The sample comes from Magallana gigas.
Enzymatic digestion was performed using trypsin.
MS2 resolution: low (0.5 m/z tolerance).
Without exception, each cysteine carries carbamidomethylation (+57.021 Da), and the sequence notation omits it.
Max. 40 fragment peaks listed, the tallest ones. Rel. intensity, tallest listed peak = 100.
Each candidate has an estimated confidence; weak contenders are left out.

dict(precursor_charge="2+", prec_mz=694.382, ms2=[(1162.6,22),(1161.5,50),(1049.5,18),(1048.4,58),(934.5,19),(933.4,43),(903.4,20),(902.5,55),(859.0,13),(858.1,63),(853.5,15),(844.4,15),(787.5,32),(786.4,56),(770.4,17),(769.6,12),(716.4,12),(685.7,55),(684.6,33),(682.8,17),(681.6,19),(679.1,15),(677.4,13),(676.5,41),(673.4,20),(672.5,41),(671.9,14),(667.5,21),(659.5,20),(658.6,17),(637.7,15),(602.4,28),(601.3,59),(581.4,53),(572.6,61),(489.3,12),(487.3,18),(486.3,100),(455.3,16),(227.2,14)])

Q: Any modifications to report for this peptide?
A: The answer is no.

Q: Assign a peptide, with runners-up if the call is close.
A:
1) ILLDFNADPTIR | very high, 99%

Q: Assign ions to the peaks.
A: 486.3 y4; 601.3 y5 +D; 672.5 y6 +A; 786.4 y7 +N; 933.4 y8 +F; 1048.4 y9 +D; 1161.5 y10 +L; 581.4 y10(2+); 227.2 b2 +IL; 455.3 b4 +LD; 602.4 b5 +F; 716.4 b6 +N; 902.5 b8 +AD; 770.4 b7-17; 685.7 prec-18(2+); 487.3 y4+i; 673.4 y6+i; 903.4 b8+i; 934.5 y8+i; 1049.5 y9+i; 1162.6 y10+i

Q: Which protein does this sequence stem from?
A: Ankyrin repeat and sterile alpha motif domain-containing protein 1B (A0A8W8NG89), residues 147 to 158; the same sequence is also encoded elsewhere (other genes: 4).